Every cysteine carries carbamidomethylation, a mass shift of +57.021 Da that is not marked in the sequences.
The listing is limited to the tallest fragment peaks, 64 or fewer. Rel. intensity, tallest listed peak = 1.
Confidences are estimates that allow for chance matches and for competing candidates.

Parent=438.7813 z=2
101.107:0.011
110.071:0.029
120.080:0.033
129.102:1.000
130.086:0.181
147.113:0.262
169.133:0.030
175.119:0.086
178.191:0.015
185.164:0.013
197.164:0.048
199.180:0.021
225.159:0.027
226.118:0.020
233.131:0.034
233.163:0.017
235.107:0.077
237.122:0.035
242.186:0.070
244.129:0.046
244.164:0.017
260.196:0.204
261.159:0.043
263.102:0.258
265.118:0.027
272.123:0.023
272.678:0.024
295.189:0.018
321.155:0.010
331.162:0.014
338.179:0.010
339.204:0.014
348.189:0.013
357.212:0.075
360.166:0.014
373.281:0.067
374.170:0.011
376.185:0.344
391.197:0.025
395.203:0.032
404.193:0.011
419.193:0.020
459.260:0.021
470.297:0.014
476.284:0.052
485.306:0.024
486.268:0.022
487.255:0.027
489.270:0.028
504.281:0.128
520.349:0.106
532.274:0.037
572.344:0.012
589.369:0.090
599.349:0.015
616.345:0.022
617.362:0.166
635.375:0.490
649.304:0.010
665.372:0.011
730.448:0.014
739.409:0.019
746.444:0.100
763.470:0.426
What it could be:
- LKDFLIK | 99%
Formula: C43H73N9O10 | Mass error: +0.0 ppm | Explained intensity: 86% | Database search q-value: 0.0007
Fragment assignments: y1 147.113, y2 260.196, y3 373.281, y4 520.349, y5 635.375, y6 763.470, b2 242.186, b3 357.212, b4 504.281, b5 617.362, b6 730.448, y1-H2O 129.102, y1-NH3 130.086, y6-NH3 746.444, b2-NH3 225.159, b3-H2O 339.204, b4-H2O 486.268, b4-NH3 487.255, b4-NH3²⁺ 244.129, b5-H2O 599.349, a4 476.284, a5 589.369, int(FL-CO) 233.163, int(DF-CO) 235.107, int(FL) 261.159, int(DF) 263.102, int(DFL) 376.185, int(KDF) 391.197, int(DFLI) 489.270, immonium K 101.107, immonium F 120.080

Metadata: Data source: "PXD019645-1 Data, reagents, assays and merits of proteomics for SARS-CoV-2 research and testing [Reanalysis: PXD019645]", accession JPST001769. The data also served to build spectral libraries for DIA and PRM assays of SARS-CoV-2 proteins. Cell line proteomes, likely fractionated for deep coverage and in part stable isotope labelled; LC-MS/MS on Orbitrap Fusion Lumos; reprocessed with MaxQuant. The proteins were cleaved with trypsin. The instrument in this experiment was Orbitrap Fusion Lumos.